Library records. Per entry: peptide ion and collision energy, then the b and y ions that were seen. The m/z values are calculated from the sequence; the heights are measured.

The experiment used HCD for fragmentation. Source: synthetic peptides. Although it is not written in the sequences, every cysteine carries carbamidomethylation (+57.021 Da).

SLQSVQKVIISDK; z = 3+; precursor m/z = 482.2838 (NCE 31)
<pre>
147.113   34 y1
201.123   66 b2
262.140   24 y2
329.182   10 b3
349.172   73 y3
386.222   5 b7++
401.755   7 y7++
462.256   68 y4
465.785   12 y8++
515.319   17 y9++
558.835   80 y10++
575.340   71 y5
622.864   100 y11++
643.341   5 b6
674.408   41 y6
679.406   12 y12++
771.436   5 b7
802.503   34 y7
870.504   12 b8
930.562   24 y8
1029.630   10 y9
1116.662   5 y10
</pre>

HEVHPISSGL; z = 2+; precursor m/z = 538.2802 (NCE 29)
<pre>
132.102   11 y1
189.123   32 y2
267.109   23 b2
276.155   15 y3
300.648   13 b5++
357.190   44 b6++
363.187   30 y4
366.177   19 b3
400.706   53 b7++
444.222   22 b8++
472.733   42 b9++
503.236   100 b4
573.324   63 y6
600.289   5 b5
710.383   4 y7
713.373   51 b6
800.405   9 b7
809.452   11 y8
887.437   5 b8
938.494   12 y9
944.458   9 b9
</pre>

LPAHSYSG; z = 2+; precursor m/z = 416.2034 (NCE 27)
<pre>
163.071   51 y2
211.144   7 b2
326.135   2 y3
335.171   6 b6++
359.661   89 y7++
378.687   12 b7++
413.167   2 y4
419.240   5 b4
506.272   7 b5
550.226   11 y5
621.263   18 y6
669.336   18 b6
718.315   100 y7
756.367   5 b7
</pre>

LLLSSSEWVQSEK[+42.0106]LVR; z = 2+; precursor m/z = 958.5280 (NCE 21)
<pre>
175.119   59 y1
227.175   28 b2
274.187   27 y2
340.259   20 b3
387.271   23 y3
427.292   15 b4
557.377   21 y4
601.356   4 b6
686.420   19 y5
730.398   27 b7
773.452   67 y6
788.902   18 y13++
845.444   39 y14++
901.510   100 y7
916.477   25 b8
1000.579   68 y8
1015.546   34 b9
1143.604   20 b10
1186.658   65 y9
1230.636   6 b11
1315.700   27 y10
1402.733   21 y11
1489.765   23 y12
1576.797   26 y13
</pre>

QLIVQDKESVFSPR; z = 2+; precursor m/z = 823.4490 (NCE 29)
<pre>
175.119   14 y1
242.150   100 b2
272.172   17 y2
355.234   75 b3
359.204   24 y3
454.302   14 b4
506.272   22 y4
582.361   5 b5
596.801   12 y10++
605.341   8 y5
646.336   52 y11++
692.373   27 y6
697.388   8 b6
702.878   69 y12++
759.420   13 y13++
821.415   41 y7
949.510   44 y8
954.525   4 b8
1064.537   67 y9
1192.596   87 y10
1291.664   78 y11
1404.748   38 y12
</pre>

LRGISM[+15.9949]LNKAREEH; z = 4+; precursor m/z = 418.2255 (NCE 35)
<pre>
156.077   100 y1
164.111   2 b3++
257.137   2 y6+++
264.169   16 b5++
270.192   20 b2
285.119   8 y2
295.151   2 y7+++
321.154   12 y5++
327.214   47 b3
332.846   6 y8+++
337.686   2 b6++
381.857   2 y9+++
385.201   50 y6++
410.868   4 y10+++
414.162   4 y3
440.298   66 b4
442.223   87 y7++
498.765   54 y8++
505.608   2 b13+++
527.330   77 b5
570.263   14 y4
572.282   6 y9++
615.798   5 y10++
641.300   49 y5
674.365   20 b6
769.395   17 y6
883.438   13 y7
996.522   4 y8
</pre>

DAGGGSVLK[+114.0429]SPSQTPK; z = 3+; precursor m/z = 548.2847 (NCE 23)
<pre>
187.071   24 b2
244.093   4 b3
244.166   3 y2
301.114   3 b4
329.182   11 y6++
345.213   2 y3
358.136   1 b5
372.698   4 y7++
445.168   1 b6
450.233   5 b9++
493.767   16 y8++
542.275   11 b11++
544.236   4 b7
550.309   9 y9++
560.304   3 y5
599.843   3 y10++
643.359   3 y11++
657.357   35 y6
671.870   10 y12++
700.381   14 y13++
728.891   100 y14++
744.389   23 y7
764.410   1 y15++
899.458   2 b9
986.527   6 y8
1099.611   2 y9
</pre>

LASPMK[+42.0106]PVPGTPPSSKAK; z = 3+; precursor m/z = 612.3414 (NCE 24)
<pre>
147.113   12 y1
185.128   39 b2
272.160   26 b3
335.683   8 b6++
357.711   87 y7++
384.210   8 b7++
433.744   7 b8++
485.272   64 y10++
500.254   2 b5
583.332   13 y12++
617.362   22 y6
668.385   9 y13++
670.359   40 b6
714.414   50 y7
767.412   3 b7
782.432   100 y15++
825.948   79 y16++
861.466   26 y17++
866.480   30 b8
872.484   7 y9
969.536   74 y10
1121.602   9 b11
1165.658   13 y12
</pre>

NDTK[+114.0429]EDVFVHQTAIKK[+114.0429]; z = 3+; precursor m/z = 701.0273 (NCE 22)
<pre>
230.077   35 b2
261.156   29 y1
331.125   17 b3
470.272   32 y7++
519.806   17 y8++
573.263   14 b4
593.341   24 y9++
642.875   38 y10++
650.302   24 b10++
674.420   32 y5
764.910   100 y12++
802.478   24 y6
817.332   16 b6
885.979   76 y13++
920.963   14 b15++
936.502   67 y14++
939.537   22 y7
1162.537   21 b9
</pre>

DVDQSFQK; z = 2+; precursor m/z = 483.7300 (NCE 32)
<pre>
147.113   12 y1
215.103   35 b2
275.171   15 y2
330.130   5 b3
422.240   12 y3
509.272   27 y4
637.330   18 y5
752.357   100 y6
</pre>